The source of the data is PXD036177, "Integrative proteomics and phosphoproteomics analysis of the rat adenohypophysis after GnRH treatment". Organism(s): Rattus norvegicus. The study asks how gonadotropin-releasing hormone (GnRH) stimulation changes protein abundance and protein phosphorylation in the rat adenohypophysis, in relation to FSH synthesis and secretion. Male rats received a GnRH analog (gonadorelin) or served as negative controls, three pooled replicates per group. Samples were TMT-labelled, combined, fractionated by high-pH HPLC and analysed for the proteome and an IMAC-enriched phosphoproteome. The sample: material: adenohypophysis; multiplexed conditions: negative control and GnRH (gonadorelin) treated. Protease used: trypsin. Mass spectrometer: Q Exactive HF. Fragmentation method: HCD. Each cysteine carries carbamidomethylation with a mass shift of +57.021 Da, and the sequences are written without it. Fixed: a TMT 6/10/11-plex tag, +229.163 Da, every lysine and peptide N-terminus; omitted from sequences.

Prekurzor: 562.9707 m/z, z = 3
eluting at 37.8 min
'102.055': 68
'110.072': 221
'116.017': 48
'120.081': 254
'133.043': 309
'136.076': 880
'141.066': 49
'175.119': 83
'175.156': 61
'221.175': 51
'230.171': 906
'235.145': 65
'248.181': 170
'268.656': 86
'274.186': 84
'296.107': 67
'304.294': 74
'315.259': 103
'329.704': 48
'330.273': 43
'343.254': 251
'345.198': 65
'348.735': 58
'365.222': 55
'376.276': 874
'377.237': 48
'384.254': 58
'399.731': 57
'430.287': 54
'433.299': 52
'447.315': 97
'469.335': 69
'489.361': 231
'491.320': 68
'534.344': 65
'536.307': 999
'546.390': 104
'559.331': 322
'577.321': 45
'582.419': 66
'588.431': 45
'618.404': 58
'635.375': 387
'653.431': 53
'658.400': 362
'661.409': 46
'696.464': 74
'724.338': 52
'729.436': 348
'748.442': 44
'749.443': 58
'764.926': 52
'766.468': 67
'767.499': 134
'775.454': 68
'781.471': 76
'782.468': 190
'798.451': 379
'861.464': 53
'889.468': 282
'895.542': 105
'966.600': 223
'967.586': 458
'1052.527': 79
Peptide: TVEVACYVCK
Est. probability: 99%
Error: +1.0 ppm | Intensity explained: 58% | Cleavages seen: 8 of 9 | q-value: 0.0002 | Source protein: mitogen-activated protein kinase kinase (Map2k4, A0ABK0L269) | Organism: Rattus norvegicus | Observed mass: 1685.890 Da | Order not fixed by the main ion series: T1-V2
Peaks accounted for:
- 536.307: y2
- 230.171: whole tag
- 136.076: immonium Y
- 376.276: y1
- 635.375: y3
- 798.451: y4
- 658.400: b4
- 729.436: b5
- 559.331: b3
- 133.043: immonium C(cam)
- 889.468: b6
- 268.656: y2 2+
- 1052.527: b7
- 102.055: immonium E
- 430.287: b2